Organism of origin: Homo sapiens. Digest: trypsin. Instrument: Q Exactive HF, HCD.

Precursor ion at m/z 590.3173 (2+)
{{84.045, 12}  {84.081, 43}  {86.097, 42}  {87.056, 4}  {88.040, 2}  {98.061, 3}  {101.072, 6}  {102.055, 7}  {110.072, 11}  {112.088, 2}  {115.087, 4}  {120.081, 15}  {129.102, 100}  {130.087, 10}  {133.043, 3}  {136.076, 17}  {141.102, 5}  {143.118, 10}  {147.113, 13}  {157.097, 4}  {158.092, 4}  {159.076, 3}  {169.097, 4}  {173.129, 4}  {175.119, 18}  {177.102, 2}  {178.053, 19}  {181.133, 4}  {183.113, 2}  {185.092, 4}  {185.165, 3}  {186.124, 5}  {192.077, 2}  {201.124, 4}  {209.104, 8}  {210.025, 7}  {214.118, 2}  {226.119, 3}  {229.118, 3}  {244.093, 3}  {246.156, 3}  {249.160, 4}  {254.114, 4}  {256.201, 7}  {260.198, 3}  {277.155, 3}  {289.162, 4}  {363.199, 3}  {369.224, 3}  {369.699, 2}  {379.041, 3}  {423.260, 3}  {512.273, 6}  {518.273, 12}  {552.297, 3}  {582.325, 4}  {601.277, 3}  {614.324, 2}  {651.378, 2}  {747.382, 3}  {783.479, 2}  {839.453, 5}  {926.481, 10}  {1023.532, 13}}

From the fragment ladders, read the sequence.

Precursor at m/z 590.3173 and 2+, hence neutral mass 1178.620 Da.

y ladder, read from the C-terminal end, beginning with water plus a proton (19.018):
y1 147.113: +128.095 = K
y2 260.198: +113.085 = L/I
y3 423.260: +163.062 = Y
y4 552.297: +129.037 = E
y5 651.378: +99.081 = V
y7 839.453: +188.075 = tentatively G + M, or S + T, order unknown
y8 926.481: +87.028 = S
y9 1023.532: +97.051 = P
Between the last y ion and the whole peptide (MH+): 156.10 = V with the terminal +57.02

So far the sequence reads (+57.02)-VPS[188.075 Da]VEYLK, with masses in place of the unread parts. Each L may be isoleucine.

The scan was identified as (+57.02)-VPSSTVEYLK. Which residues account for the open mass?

ST weighs 188.080, for the gap of 188.075.
Its calculated mass is 1178.618 Da, and the precursor gives 1178.620.

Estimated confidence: high
Fragment annotation: immonium E-H2O at 84.045 | immonium K-NH3 at 84.081 | immonium L/I at 86.097 | immonium E at 102.055 | a1 at 129.102 | y1-NH3 at 130.087 | immonium Y at 136.076 | y1 at 147.113 | b1 at 157.097 | internal TV-CO at 173.129 | internal TV-H2O at 183.113 | internal PS at 185.092 | internal TV at 201.124 | internal VE at 229.118 | internal YL-CO at 249.160 | y2 at 260.198 | internal YL at 277.155 | y3 at 423.260 | y9²⁺ at 512.273 | y4 at 552.297 | y5 at 651.378 | y7 at 839.453 | y8 at 926.481 | y9 at 1023.532